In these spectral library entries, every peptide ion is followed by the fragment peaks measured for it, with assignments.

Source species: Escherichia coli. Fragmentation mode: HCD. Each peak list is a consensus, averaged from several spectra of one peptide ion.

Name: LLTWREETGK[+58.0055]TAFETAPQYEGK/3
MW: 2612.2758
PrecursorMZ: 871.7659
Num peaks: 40
199.181 277 a2
204.134 308 y2
226.119 269 internal-PQ
227.176 142 b2
272.172 186
496.240 242 y4
518.225 165 internal-PQYE
669.347 211
677.860 167
678.358 197 b11-H2O^2+
686.866 256
704.866 229
713.379 146
713.875 219 b12-H2O^2+
721.352 999 y6
722.368 558 y6 M+1
722.883 229
781.920 151
792.389 305 y7
860.439 242
862.435 234
862.932 407
865.436 166
893.438 476 y8
901.958 161
928.487 191 b7
937.476 143
946.480 195
967.501 217
968.503 252
1022.479 387 y9
1029.536 141 b8
1045.509 165
1086.559 147 b9
1169.549 482 y10
1240.586 291 y11
1271.677 168
1341.635 248 y12
1343.699 188
1443.729 145
Chance of being right: 0.99

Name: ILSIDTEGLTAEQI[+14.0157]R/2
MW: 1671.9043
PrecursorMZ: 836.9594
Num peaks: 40
120.081 166
124.467 108
124.476 95
124.490 110
124.499 92
124.505 232
124.518 170
124.527 171
124.536 256
124.546 146
124.566 86
173.128 537
175.119 317 y1
199.180 979 a2
227.175 759 b2
263.139 106
279.134 152
296.197 690 b3-H2O
301.789 298
302.219 80 y2
314.207 495 b3
316.150 216 internal-SID
381.286 78
399.187 74
429.234 98 internal-LSID
430.277 178 y3
528.230 80
559.320 176 y4
630.357 300 y5
731.404 690 y6
844.488 193 y7
901.510 999 y8
932.466 75
1030.552 421 y9
1131.600 581 y10
1228.615 115 y11-H2O
1246.628 859 y11
1317.687 80
1359.711 200 y12
1446.742 621 y13
Chance of being right: 0.99